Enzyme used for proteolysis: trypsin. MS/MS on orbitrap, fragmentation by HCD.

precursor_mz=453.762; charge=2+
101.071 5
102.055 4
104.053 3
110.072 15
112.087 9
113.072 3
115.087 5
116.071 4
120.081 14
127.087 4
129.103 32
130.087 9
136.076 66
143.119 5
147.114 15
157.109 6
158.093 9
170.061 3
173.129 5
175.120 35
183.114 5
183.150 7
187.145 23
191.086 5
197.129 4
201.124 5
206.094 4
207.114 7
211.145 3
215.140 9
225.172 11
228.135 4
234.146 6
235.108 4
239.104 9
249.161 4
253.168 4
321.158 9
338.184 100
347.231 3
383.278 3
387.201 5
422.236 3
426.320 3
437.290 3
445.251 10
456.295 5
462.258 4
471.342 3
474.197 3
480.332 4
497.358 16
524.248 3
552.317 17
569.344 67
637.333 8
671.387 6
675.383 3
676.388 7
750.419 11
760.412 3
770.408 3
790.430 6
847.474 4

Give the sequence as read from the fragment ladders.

The precursor at m/z 453.762 with charge 2+ has a neutral mass of 905.509 Da.

Series: y; read from: C-terminus; start: water plus a proton (19.018):
y1 175.120: +156.102 = R
y2 338.184: +163.064 = Y
y 524.248: +186.064 = a gap that may be W, or A + D, or E + G (this step gives no order)
y 637.333: +113.085 = L/I
y 750.419: +113.086 = L/I
Taking the last y ion from MH+ leaves 156.10 = R

From the N-terminus, the b series, with one proton (1.007) as its origin:
b 383.278: +382.271 = an open gap
b 569.344: +186.066 = a gap that may be W, or A + D, or E + G (this step gives no order)
From the last b ion to the whole peptide (MH+ - H2O): 319.16 = a gap that may be R + Y (this step gives no order)

Partial sequence: RLL[186.066]YR. Any L could be I.

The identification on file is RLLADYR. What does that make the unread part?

186.066 Da is AD, whose residues add up to 186.064.
Peptide mass: 905.508 Da (calculated).

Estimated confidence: very strong, 99%
Peaks accounted for: {"y2": 338.184, "b5": 569.344, "imm. Y": 136.076, "y1": 175.120, "b5-NH3": 552.317, "y6": 750.419, "parent-NH3++": 445.251, "y2-NH3": 321.158, "y1-NH3": 158.093, "imm. R-NH3": 112.087, "y5": 637.333, "y1-H2O": 157.109, "b2-NH3": 253.168, "y4": 524.248, "b4-NH3": 437.290, "b3": 383.278}